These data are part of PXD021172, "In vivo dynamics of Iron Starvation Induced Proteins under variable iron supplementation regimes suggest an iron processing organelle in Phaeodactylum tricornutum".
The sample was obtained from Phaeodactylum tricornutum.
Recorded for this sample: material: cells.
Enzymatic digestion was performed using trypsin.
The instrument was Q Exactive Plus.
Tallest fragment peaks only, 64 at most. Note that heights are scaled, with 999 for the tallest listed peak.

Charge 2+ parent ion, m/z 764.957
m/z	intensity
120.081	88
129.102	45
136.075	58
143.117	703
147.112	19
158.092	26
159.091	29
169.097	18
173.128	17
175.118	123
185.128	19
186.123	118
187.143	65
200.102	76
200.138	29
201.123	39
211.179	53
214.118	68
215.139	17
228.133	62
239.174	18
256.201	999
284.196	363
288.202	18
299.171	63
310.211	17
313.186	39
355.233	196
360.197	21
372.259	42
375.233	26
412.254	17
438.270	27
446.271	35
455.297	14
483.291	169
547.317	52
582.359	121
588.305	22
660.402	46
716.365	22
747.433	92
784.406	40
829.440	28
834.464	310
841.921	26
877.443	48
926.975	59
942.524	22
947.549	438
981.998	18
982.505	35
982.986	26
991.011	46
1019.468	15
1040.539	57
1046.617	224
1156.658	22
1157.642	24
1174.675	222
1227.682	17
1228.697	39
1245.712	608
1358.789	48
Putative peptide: [+57.0215]-LIAQVISSLTASLR
Conf.: probable, 85%
Lower-ranked matches: none in contention
Mods: carbamidomethylation on the N-terminus
Elemental formula: C67H121N19O21
Share of listed intensity explained: 82%
Cleavages seen: 13 of 13
Protein's organism: Phaeodactylum tricornutum
Ion assignments:
a1	143.117
y1-NH3	158.092
internal-IS-CO	173.128
y1	175.118
internal-IA	185.128
internal-LT-CO	187.143
internal-AQ	200.102
internal-QV-CO	200.138
internal-IS	201.123
internal-LT	215.139
internal-QV	228.133
a2	256.201
b2	284.196
y2	288.202
internal-AQV	299.171
internal-IAQ	313.186
b3	355.233
y3	375.233
internal-IAQV	412.254
y4	446.271
a4	455.297
b4	483.291
y5	547.317
b5	582.359
y6	660.402
y7	747.433
y8	834.464
y9	947.549
y10	1046.617
y11-H2O	1156.658
y11-NH3	1157.642
y11	1174.675
y12	1245.712
y13	1358.789